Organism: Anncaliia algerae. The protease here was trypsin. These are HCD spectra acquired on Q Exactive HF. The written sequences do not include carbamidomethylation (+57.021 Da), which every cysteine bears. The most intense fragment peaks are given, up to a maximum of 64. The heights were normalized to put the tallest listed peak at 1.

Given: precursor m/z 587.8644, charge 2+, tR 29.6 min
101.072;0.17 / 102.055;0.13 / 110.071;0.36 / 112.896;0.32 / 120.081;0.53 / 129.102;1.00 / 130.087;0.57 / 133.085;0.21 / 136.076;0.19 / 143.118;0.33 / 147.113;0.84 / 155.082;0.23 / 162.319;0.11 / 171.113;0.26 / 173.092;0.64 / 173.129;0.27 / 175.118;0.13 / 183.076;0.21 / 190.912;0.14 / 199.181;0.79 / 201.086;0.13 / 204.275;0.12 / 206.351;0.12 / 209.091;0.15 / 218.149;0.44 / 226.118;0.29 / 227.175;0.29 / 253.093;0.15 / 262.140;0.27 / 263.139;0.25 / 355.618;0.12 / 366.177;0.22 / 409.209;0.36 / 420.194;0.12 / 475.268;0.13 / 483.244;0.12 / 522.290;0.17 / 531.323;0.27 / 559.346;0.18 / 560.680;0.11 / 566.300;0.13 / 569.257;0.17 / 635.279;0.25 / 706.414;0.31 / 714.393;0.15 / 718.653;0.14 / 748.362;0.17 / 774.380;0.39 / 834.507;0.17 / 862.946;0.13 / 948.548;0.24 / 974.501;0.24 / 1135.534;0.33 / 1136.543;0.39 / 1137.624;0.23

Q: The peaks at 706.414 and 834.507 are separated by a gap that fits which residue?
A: Between the peaks lies a gap of 128.093, matching lysine (K), for which the residue mass is 128.095.

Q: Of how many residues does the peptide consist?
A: The peptide has 10 residues.

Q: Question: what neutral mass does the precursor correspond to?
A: 1173.714 Da [(m/z − 1.00728) × 2].

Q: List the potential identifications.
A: ILNKFDLIAK
Chance of being right: 99%

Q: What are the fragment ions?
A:
147.113: y1
218.149: y2
559.346: y5
706.414: y6
834.507: y7
948.548: y8
531.323: y9++
227.175: b2
129.102: y1-H2O
130.087: y1-NH3
199.181: a2
120.081: imm. F

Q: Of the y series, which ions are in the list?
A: y1, y2, y5, y6, y7, y8 and y9.